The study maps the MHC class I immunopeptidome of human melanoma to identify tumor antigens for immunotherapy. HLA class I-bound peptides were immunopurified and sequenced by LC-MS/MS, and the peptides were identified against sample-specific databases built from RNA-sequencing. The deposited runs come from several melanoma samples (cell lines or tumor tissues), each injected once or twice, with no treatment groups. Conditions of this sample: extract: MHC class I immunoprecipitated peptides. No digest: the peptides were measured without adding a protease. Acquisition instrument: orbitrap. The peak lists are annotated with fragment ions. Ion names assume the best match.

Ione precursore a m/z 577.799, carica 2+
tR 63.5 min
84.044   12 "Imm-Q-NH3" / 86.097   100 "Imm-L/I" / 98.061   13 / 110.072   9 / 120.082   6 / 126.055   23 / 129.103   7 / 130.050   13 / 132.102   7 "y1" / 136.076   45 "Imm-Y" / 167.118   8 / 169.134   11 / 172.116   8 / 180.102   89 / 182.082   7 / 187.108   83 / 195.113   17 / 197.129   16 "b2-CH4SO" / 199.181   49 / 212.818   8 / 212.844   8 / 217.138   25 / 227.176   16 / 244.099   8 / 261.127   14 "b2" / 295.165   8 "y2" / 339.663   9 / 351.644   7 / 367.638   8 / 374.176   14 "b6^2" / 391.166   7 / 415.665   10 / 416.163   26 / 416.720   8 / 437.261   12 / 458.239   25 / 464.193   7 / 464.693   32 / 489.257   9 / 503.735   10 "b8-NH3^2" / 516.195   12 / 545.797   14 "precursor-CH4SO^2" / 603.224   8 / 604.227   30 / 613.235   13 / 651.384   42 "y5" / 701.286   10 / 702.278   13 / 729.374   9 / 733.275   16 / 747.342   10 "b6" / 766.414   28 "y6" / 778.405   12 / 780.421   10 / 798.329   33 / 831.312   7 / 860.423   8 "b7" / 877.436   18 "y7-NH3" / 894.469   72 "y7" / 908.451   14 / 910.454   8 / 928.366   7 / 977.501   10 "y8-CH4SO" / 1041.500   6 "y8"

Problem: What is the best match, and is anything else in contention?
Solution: {"LM[Oxidation]QDSRLYL": "99%"}